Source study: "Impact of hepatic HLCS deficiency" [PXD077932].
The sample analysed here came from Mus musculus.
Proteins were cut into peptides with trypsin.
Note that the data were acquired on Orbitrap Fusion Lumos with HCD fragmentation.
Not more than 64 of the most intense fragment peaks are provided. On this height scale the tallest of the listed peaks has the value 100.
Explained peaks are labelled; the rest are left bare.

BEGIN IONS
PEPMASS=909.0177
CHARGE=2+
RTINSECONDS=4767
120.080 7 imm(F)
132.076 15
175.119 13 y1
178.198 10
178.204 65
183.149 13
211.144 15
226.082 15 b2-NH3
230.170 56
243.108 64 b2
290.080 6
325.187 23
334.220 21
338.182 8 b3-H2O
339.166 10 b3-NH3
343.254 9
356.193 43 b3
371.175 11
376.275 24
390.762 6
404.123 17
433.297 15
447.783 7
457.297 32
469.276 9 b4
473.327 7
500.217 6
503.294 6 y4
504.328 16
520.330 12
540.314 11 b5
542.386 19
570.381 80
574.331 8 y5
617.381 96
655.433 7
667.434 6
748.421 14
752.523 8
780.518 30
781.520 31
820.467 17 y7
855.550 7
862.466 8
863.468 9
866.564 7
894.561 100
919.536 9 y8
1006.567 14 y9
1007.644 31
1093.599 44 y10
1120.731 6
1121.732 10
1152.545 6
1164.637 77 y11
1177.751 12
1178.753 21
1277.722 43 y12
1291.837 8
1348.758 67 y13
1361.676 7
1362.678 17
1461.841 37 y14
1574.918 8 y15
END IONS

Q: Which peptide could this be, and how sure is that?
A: NQLLAIASSVFVASQLR (confident, 99%)

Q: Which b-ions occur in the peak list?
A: b2, b3, b4 and b5.